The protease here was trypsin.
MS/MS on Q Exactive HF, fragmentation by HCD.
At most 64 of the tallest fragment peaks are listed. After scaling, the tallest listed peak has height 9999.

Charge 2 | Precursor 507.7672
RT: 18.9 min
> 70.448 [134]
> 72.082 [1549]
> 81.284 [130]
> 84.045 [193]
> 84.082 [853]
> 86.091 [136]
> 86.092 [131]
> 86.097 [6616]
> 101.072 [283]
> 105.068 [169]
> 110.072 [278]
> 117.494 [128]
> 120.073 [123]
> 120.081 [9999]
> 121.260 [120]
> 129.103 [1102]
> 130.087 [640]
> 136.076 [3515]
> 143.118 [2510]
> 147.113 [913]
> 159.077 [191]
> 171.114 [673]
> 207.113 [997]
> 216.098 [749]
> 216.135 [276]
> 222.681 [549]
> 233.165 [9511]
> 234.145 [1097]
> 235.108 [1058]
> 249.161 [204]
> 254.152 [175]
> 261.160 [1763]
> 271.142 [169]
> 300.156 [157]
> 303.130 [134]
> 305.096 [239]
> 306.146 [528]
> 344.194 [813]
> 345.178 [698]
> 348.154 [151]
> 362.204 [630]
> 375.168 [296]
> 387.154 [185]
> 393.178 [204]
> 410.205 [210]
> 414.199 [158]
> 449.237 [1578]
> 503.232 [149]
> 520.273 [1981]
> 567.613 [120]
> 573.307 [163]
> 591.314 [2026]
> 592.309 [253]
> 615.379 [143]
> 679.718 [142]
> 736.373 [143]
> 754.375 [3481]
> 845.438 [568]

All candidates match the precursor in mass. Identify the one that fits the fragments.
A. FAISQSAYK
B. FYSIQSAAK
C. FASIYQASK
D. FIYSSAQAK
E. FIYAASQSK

Option E: FIYAASQSK. For the b and y ions, the match counts are 1 for A, 1 for B, 3 for C, 4 for D and 8 for E.

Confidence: 0.99
Explained peaks: imm(Q-NH3) 84.05; imm(K-NH3) 84.08; imm(L/I) 86.10; imm(Q) 101.07; imm(F) 120.08; y1-H2O+ 129.10; y1-NH3+ 130.09; imm(Y) 136.08; y1+ 147.11; int(AS) 159.08; int(YA-CO) 207.11; int(SQ) 216.10; y2-H2O+ 216.14; a2+ 233.17; y2+ 234.15; int(YA) 235.11; b2+ 261.16; int(SQS) 303.13; int(YAA) 306.15; y3-H2O+ 344.19; y3-NH3+ 345.18; y3+ 362.20; int(YAAS) 393.18; y4+ 449.24; y5+ 520.27; y6+ 591.31; y7+ 754.38